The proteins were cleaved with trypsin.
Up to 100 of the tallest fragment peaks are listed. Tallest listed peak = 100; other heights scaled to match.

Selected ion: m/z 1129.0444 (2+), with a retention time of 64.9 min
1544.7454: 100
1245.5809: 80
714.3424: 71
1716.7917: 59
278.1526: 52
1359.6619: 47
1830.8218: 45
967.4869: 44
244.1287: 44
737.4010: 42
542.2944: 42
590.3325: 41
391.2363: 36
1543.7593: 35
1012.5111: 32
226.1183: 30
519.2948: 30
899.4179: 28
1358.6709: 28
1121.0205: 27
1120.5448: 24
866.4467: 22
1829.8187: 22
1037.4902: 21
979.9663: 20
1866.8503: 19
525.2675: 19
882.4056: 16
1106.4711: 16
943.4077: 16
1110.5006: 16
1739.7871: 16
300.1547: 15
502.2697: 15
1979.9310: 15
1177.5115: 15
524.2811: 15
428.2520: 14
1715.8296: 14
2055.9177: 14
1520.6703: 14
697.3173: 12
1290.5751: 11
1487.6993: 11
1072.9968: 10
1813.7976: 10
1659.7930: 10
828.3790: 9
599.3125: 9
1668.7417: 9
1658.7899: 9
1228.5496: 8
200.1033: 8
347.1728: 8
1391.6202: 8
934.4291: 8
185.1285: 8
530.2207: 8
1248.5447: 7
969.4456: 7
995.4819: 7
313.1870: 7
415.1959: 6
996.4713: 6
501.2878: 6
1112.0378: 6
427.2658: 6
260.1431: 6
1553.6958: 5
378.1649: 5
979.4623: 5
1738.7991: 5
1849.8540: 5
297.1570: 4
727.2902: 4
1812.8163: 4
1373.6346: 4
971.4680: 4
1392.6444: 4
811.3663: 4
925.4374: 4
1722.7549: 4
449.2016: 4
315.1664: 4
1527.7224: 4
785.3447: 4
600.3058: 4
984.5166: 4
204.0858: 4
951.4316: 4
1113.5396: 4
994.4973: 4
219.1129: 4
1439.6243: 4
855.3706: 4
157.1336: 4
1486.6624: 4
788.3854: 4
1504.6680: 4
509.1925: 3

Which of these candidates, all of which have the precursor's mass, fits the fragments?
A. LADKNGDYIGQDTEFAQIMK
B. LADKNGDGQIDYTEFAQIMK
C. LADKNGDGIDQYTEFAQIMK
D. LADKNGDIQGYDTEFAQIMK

Option: B; peptide: LADKNGDGQIDYTEFAQIMK.

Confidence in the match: 0.99
Fragment assignments:
a2: 157.13
b2: 185.13
internal AQ: 200.10
internal FA: 219.11
internal DK: 244.13
y2-H2O: 260.14
y2: 278.15
b3: 300.15
internal AQI: 313.19
internal ADK: 315.17
internal FAQ: 347.17
internal TEF: 378.16
y3: 391.24
internal DKNG: 415.20
b4: 428.25
internal TEFA: 449.20
y4-H2O: 501.29
y4-NH3: 502.27
y4: 519.29
b5-H2O: 524.28
b5-NH3: 525.27
b5: 542.29
y5: 590.33
b6: 599.31
b7-NH3: 697.32
b7: 714.34
y6: 737.40
y7: 866.45
b9-NH3: 882.41
b9: 899.42
y8: 967.49
y17 2+: 979.46
a10: 984.52
b10-H2O: 994.50
b10-NH3: 995.48
b10: 1012.51
b11-NH3: 1110.50
y9-NH3: 1113.54
parent-NH3 2+: 1120.54
y10-NH3: 1228.55
y10: 1245.58
b12: 1290.58
y11: 1358.67
b13-H2O: 1373.63
b13: 1391.62
b14: 1520.67
y13: 1543.76
y14: 1658.79
y14 13C: 1659.79
b16: 1738.80
y16-NH3: 1812.82
y16: 1829.82
y16 13C: 1830.82
b17-NH3: 1849.85
b17: 1866.85
b18: 1979.93
y18-NH3: 2055.92